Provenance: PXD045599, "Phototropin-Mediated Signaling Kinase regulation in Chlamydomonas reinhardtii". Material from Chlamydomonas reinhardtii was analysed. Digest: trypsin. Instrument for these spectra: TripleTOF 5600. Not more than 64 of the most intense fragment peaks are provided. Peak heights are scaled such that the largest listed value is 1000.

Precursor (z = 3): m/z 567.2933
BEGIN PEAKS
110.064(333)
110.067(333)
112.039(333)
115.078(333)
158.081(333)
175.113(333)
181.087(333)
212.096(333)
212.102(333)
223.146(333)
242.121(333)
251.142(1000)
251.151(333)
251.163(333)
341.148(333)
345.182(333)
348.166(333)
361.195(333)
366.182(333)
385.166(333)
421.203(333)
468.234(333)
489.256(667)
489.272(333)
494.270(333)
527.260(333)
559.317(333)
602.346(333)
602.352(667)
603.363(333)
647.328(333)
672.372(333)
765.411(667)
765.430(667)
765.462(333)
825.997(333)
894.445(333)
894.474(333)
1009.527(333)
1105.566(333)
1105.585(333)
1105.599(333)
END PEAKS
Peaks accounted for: y2 at 361.195 | y3 at 489.256 | y4 at 602.346 | y5 at 765.411 | y6 at 894.445 | b2 at 251.151 | b3 at 366.182 | b4 at 494.270 | b8++ at 468.234 | b3-H2O at 348.166 | int. PNE at 341.148
Candidate sequences:
1) HLDKTPNEYIQWR 99%
Molecular formula: C77H114N22O22
Error: +6.0 ppm
Matched intensity: 27%
Cleavages seen: 8 of 12
From protein: Elongation factor 3 (CHLRE_04g222700v5, A8ISZ1)
Species: Chlamydomonas reinhardtii
Measured neutral mass: 1698.858 Da
Residues the ladder does not order: H1-L2, T5-N7, W12-R13